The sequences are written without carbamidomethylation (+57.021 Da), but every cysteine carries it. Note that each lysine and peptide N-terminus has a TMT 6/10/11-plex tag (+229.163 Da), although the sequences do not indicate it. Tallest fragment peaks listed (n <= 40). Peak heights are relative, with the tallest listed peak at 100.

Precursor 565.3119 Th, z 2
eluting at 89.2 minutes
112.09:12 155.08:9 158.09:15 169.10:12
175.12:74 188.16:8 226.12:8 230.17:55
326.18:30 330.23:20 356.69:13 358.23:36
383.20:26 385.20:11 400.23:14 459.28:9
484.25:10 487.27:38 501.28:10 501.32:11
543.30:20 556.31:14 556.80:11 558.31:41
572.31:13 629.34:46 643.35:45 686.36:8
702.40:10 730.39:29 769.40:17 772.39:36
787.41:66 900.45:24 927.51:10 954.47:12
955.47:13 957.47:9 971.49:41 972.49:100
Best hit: QEAATGPAR
ID confidence: 99%
Elemental formula: C44[13C]4H81N14[15N]O16; Calculated monoisotopic mass: 1128.6090 Da; Bonds covered: 7 of 8; Precursor neutral mass: 1128.609 Da
Peak annotations: 112.09: imm. R-NH3 | 155.08: GP internal | 158.09: y1-NH3 | 169.10: PA internal | 175.12: y1 | 226.12: GPA internal | 230.17: intact tag | 326.18: y3-NH3 | 330.23: a1 | 358.23: b1 | 383.20: y4-NH3 | 400.23: y4 | 459.28: a2 | 484.25: y5-NH3 | 487.27: b2 | 501.28: y5 | 556.31: prec-H2O 2+ | 556.80: prec-NH3 2+ | 558.31: b3 | 572.31: y6 | 629.34: b4 | 643.35: y7 | 702.40: a5 | 730.39: b5 | 769.40: b6-H2O | 772.39: y8 | 787.41: b6

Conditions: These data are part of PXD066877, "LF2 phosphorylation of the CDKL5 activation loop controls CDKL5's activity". organism=Chlamydomonas reinhardtii. Sample conditions: method: TMT 6-plex, Q Exactive Plus. The protease used was trypsin. Note that fragmentation was by HCD.